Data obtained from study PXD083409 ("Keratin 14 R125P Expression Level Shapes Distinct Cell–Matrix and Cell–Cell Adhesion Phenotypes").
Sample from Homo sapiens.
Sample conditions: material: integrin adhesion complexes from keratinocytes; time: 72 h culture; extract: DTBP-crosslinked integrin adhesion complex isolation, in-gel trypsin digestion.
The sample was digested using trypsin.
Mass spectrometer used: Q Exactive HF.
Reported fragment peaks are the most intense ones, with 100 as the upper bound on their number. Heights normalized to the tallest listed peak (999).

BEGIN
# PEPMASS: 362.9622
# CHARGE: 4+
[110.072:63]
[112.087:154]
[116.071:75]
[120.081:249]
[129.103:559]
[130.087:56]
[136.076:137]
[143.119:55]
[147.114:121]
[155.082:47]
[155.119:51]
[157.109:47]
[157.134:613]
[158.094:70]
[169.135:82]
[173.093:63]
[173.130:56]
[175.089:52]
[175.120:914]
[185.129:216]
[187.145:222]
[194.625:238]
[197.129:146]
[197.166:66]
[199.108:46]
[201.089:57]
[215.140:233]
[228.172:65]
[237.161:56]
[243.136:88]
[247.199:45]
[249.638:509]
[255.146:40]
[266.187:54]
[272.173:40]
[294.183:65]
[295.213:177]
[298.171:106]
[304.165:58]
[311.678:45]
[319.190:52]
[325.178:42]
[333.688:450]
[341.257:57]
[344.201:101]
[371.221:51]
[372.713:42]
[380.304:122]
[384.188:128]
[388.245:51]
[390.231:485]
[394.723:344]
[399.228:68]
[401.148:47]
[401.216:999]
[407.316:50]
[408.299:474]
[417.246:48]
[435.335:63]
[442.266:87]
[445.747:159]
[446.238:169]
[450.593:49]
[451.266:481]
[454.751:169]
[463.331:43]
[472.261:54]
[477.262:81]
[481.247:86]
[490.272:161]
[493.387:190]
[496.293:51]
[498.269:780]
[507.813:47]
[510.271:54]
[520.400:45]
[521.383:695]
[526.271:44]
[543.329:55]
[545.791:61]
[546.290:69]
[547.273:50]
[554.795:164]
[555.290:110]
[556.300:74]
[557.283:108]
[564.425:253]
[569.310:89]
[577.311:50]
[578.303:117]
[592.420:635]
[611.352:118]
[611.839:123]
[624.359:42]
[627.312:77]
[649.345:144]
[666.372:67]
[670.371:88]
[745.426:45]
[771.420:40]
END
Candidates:
1. VKLEAEIATYRR [99%]
Modified residues: none
Bond coverage: 9 of 11
From protein: Keratin, type I cytoskeletal 18 (KRT18, P05783)
Protein's organism: Homo sapiens
Precursor neutral mass: 1447.820 Da
Peak assignments: imm. R-NH3 at 112.087 | imm. Y at 136.076 | y1-H2O at 157.109 | y1-NH3 at 158.094 | y1 at 175.120 | b2 at 228.172 | y4++ at 298.171 | y5-NH3++ at 325.178 | y5++ at 333.688 | b3 at 341.257 | y6++ at 390.231 | KLEA internal at 442.266 | y7-H2O++ at 445.747 | y7-NH3++ at 446.238 | y11+++ at 450.593 | y7++ at 454.751 | y3-NH3 at 477.262 | y8++ at 490.272 | y9-H2O++ at 545.791 | y9-H2O++ isotope at 546.290 | y9++ at 554.795 | y4-NH3 at 578.303 | y5-NH3 at 649.345 | y5 at 666.372 | b6 at 670.371